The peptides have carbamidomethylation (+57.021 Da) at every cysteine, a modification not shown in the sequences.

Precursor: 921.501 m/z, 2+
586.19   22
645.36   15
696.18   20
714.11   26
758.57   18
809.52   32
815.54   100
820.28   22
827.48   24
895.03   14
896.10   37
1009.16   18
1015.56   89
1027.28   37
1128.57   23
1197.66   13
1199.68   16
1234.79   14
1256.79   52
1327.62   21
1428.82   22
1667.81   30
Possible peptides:
1. ALGGDTAGALSLGLDELLR - 99%
Formula: C79H136N22O28; Matched intensity: 84%; Bonds covered: 10 of 18; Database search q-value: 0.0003; Residues the ladder does not order: A1-D5, S11-L12, D15-L18
Assignments:
- 645.36: y5
- 758.57: y6
- 815.54: y7
- 1015.56: y9
- 1128.57: y10
- 1199.68: y11
- 1256.79: y12
- 1327.62: y13
- 1428.82: y14
- 586.19: b7
- 714.11: b9
- 827.48: b10
- 1027.28: b12
- 1197.66: b14
- 1667.81: b18
- 696.18: b9-H2O
- 809.52: b10-H2O

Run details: Derived from Oryza sativa. For digestion, trypsin was used. What were the spectra measured on? LTQ Orbitrap. Low-resolution MS/MS; allow 0.5 m/z on fragment masses.